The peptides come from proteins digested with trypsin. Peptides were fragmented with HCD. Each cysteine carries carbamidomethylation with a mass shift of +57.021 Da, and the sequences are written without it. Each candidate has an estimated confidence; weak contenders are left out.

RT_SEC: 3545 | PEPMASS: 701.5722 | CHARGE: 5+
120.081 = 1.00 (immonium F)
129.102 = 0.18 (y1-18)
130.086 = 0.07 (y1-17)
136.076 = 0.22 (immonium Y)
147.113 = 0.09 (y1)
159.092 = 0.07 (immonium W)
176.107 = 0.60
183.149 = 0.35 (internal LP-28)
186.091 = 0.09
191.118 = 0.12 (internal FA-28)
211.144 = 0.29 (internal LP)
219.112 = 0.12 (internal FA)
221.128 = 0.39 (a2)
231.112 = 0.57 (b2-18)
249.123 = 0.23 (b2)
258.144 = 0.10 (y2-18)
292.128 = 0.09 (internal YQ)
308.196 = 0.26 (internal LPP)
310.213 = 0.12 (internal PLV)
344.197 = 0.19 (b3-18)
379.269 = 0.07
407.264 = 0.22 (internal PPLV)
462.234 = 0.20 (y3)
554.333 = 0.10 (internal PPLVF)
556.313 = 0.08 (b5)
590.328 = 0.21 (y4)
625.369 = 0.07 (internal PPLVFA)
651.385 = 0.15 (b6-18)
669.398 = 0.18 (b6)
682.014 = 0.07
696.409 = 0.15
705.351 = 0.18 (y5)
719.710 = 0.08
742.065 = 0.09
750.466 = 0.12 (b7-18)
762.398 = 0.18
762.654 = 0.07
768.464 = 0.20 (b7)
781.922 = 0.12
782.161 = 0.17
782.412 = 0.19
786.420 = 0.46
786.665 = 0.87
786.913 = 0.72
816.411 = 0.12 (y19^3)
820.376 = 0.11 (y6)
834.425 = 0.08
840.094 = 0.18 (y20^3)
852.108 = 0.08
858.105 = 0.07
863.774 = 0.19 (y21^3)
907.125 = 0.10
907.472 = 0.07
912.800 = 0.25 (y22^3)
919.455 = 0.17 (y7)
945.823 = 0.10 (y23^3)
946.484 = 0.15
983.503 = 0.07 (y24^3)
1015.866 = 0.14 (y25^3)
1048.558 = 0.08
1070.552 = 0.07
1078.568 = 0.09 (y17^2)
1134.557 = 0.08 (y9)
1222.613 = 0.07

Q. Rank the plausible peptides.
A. FTLPPLVFAAYQLAFRYKENSKVDDKWEK, almost certain

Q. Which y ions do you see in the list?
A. y1, y3, y4, y5, y6, y7, y9, y17, y19, y20, y21, y22, y23, y24 and y25.

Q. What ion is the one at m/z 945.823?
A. Peak at m/z 945.823, assigned y23^3: the last 23 residues (VFAAYQLAFRYKENSKVDDKWEK), charge 3+.

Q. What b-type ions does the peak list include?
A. b2, b5, b6 and b7.